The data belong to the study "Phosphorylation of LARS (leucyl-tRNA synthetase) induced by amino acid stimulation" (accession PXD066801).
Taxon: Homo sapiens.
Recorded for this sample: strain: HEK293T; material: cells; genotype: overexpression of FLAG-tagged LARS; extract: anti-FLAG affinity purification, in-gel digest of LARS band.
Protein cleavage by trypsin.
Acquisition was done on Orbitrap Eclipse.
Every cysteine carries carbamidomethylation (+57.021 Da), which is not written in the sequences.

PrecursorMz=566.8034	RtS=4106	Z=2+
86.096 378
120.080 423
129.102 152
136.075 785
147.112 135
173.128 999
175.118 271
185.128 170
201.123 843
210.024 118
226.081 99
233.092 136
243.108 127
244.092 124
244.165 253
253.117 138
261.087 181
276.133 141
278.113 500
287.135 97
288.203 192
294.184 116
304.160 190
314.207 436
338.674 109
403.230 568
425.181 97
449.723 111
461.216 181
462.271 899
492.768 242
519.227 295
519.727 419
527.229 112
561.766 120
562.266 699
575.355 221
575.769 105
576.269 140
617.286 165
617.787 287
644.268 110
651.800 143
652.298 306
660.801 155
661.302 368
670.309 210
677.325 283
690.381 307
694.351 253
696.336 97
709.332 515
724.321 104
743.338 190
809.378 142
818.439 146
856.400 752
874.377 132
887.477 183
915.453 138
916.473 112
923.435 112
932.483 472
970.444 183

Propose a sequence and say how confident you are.
SLNQDIPAFK
How sure: 0.99

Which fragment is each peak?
[(86.10, "imm(L/I)"), (120.08, "imm(F)"), (129.10, "y1-H2O"), (147.11, "y1"), (173.13, "a2"), (201.12, "b2"), (294.18, "y2"), (462.27, "y4"), (575.36, "y5"), (690.38, "y6"), (818.44, "y7"), (915.45, "y8-NH3"), (932.48, "y8")]